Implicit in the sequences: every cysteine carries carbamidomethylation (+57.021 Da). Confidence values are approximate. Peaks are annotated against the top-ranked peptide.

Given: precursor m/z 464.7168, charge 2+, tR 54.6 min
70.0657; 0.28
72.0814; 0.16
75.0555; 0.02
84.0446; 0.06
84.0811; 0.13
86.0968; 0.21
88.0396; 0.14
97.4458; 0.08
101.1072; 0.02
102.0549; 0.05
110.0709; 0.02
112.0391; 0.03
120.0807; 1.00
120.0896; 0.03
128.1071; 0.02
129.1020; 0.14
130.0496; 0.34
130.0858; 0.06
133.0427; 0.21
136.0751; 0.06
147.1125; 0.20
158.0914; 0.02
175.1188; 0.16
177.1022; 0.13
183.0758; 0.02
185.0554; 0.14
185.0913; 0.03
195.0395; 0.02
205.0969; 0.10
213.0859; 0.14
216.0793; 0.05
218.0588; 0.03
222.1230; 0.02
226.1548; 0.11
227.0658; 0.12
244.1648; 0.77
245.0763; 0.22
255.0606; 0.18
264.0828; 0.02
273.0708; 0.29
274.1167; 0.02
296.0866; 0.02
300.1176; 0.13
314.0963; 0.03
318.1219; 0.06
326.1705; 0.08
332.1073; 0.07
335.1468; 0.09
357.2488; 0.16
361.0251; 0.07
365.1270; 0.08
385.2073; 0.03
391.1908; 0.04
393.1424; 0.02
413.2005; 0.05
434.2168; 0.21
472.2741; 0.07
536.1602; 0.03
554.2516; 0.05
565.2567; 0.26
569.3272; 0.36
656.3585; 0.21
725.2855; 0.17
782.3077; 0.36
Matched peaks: 244.16 y(2), 569.33 y(5), 130.05 a(1), 273.07 b(2), 70.07 imm. P, 245.08 a(2), 656.36 y(6), 86.10 imm. L/I, 147.11 y(1), 255.06 b(2)-H2O, 357.25 y(3), 213.09 int(PD), 88.04 imm. D, 129.10 y(1)-H2O, 300.12 int(DSP), 84.08 imm. K-NH3, 226.15 y(2)-H2O, 326.17 int(PDL), 472.27 y(4), 332.11 a(3), 130.09 y(1)-NH3, 413.20 int(SPDL), 185.09 int(SP), 101.11 imm. K
Peptide call: (ac)-DDSPDLPK
Reliability: 80%
Neutral mass: 927.419 Da

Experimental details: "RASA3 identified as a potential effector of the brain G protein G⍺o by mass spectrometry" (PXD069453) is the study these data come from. Biological source: Mus musculus. The sample: material: whole brain lysate immunoprecipitate; treatment: control IgG IP; extract: gel plug in-gel tryptic digest. The enzyme used for digestion was trypsin. Measured on Q Exactive Plus (HCD).